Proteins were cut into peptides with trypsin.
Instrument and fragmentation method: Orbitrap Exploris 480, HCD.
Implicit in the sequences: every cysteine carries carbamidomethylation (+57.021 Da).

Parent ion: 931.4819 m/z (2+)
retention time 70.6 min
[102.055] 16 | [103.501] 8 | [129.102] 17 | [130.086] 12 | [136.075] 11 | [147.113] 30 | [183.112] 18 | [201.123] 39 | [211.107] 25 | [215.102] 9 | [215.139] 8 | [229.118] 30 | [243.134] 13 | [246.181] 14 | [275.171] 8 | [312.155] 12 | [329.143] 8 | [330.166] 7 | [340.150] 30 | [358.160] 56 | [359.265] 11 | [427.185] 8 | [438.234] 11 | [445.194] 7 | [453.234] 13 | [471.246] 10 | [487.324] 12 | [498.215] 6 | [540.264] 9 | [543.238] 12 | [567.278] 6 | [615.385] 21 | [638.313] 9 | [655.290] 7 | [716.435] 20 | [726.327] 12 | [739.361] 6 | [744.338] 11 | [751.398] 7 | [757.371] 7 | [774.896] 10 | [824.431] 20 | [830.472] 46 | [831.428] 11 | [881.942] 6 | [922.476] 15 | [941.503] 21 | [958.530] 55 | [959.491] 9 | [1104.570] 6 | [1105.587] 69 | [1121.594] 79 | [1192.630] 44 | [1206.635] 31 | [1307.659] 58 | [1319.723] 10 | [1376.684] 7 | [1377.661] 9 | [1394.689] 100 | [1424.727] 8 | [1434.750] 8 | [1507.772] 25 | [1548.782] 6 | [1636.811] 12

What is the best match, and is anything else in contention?
VDVNDLTPEKLAEYQK, probability 99%

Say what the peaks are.
1105.587 (y9), 1206.635 (y10), 147.113 (y1), 824.431 (y14++), 129.102 (y1-H2O), 102.055 (imm(E)), 922.476 (p-H2O++), 543.238 (b5), 312.155 (int DLT-H2O), 130.086 (y1-NH3), 438.234 (y3), 136.075 (imm(Y)), 1319.723 (y11), 774.896 (y13++), 215.102 (b2), 638.313 (y5), 1424.727 (b13), 329.143 (int DVN), 275.171 (y2), 1434.750 (y12), 751.398 (y6), 330.166 (int DLT), 757.371 (b7), 739.361 (b7-H2O), 881.942 (y15++), 1548.782 (y13), 567.278 (y4)

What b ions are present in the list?
b2, b5, b7 and b13.

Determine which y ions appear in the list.
y1, y2, y3, y4, y5, y6, y9, y10, y11, y12, y13, y14 and y15.